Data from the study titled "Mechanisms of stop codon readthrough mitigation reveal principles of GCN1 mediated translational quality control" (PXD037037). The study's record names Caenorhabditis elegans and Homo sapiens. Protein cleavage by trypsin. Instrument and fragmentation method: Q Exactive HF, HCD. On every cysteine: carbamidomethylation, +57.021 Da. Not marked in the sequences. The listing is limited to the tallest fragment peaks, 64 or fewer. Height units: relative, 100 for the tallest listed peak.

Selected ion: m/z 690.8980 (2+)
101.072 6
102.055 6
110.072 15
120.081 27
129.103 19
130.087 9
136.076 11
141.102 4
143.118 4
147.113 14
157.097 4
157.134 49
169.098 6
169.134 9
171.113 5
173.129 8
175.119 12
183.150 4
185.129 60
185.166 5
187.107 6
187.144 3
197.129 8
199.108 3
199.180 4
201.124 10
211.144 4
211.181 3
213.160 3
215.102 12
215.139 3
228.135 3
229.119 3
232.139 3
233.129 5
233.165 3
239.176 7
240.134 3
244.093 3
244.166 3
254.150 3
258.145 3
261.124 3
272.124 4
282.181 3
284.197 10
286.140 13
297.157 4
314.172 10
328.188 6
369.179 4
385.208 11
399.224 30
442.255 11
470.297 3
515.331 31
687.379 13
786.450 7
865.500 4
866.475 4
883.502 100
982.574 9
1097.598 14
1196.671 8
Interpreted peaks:
883.502 → y9
185.129 → b2
157.134 → a2
515.331 → y5
399.224 → b4
129.103 → internal VG-CO
1097.598 → y11
286.140 → internal DGL
687.379 → y7
175.119 → y1
215.102 → internal VD
442.255 → y9++
385.208 → y8-NH3++
314.172 → internal VDV
284.197 → b3
169.134 → internal VP-CO
982.574 → y10
197.129 → internal VP
1196.671 → y12
786.450 → y8
328.188 → internal IVD
187.107 → internal VD-CO
185.166 → internal IV-CO
171.113 → internal GL
157.097 → internal VG
865.500 → y9-H2O
866.475 → b9
272.124 → internal VGD
143.118 → internal GL-CO
369.179 → internal PVGD
213.160 → internal IV
254.150 → internal PVG
232.139 → y2
Leading candidate: AIVDVPVGDGLLGR
Match probability: 0.99
Also possible: nothing close
Modifications: none | Formula: C61H105N17O19 | Calculated monoisotopic mass: 1379.7773 Da | Mass error: +3.0 ppm | Intensity explained: 72% | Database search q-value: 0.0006 | From protein: ATP synthase subunit alpha, mitochondrial (atp-1, Q9XXK1) | Residues: 121-134 | Protein's organism: Caenorhabditis elegans | Observed mass: 1379.781 Da